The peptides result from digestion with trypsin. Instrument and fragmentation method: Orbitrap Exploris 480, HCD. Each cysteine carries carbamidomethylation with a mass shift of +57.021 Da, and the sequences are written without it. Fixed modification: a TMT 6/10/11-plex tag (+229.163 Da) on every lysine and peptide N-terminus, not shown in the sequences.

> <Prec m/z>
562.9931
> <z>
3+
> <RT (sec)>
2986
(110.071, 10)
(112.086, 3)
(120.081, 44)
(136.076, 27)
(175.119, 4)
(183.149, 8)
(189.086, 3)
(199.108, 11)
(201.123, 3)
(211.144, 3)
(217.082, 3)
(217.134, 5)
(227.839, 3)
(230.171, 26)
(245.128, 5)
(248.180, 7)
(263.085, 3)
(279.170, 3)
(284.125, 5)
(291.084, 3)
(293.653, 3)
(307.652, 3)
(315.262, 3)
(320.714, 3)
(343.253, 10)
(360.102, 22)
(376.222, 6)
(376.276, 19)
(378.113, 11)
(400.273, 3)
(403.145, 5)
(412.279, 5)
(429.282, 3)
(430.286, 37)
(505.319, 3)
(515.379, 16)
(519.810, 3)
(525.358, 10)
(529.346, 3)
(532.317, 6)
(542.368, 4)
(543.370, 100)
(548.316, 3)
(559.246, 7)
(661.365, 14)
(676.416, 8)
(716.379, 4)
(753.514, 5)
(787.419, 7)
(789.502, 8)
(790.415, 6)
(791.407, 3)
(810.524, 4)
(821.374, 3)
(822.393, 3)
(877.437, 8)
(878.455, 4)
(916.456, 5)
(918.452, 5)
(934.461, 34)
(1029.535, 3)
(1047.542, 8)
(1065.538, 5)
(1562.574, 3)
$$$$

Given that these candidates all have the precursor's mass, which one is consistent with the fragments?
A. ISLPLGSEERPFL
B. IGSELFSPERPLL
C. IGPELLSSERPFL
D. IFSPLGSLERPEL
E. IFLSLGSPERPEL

The peptide is ISLPLGSEERPFL (A).

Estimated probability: 99%
Interpreted peaks:
- 279.170: y2
- 376.222: y3
- 532.317: y4
- 661.365: y5
- 790.415: y6
- 877.437: y7
- 934.461: y8
- 1047.542: y9
- 343.253: b1
- 430.286: b2
- 543.370: b3
- 753.514: b5
- 810.524: b6
- 916.456: y8-18
- 1029.535: y9-18
- 412.279: b2-18
- 525.358: b3-18
- 315.262: a1
- 515.379: a3
- 183.149: internal LP-28
- 189.086: internal SE-28
- 201.123: internal SL
- 211.144: internal LP
- 217.082: internal SE
- 217.134: internal PF-28
- 245.128: internal PF
- 403.145: internal GSEE
- 112.086: imm R-17
- 120.081: imm F
- 230.171: intact tag